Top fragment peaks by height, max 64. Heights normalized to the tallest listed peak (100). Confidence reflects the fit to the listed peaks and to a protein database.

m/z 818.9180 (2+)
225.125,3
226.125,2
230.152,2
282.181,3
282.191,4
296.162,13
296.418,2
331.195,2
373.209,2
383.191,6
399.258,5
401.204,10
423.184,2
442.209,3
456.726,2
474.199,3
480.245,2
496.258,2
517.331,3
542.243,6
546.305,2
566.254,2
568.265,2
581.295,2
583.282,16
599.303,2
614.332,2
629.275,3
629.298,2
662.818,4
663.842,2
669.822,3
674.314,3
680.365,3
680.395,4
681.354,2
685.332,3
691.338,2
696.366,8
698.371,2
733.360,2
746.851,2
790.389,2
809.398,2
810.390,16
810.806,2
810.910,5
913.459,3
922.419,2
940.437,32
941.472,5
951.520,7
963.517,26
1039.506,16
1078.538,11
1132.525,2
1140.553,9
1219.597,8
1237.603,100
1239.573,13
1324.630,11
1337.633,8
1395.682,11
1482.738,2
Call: VTVVC[Carbamidomethyl]DPADYSLVAK (90%)
Mods: carbamidomethylation on C5
Molecular formula: C72H117N17O24S
Mass error: +2.2 ppm
Explained intensity: 14%
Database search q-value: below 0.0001
Protein match: Bifunctional purine biosynthesis protein ATIC (atic, A0A8C9X2C9)
Residues: 177-191
Precursor neutral mass: 1635.821 Da
Ions assigned: y9 at 963.517 | y10 at 1078.538 | y12 at 1337.633 | b4 at 399.258 | y6 at 680.395 | b3-H2O at 282.181 | y5 at 517.331 | b6 at 674.314

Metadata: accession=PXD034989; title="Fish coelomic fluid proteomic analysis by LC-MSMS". The proteins underwent trypsin digestion. Spectra were acquired on timsTOF Pro.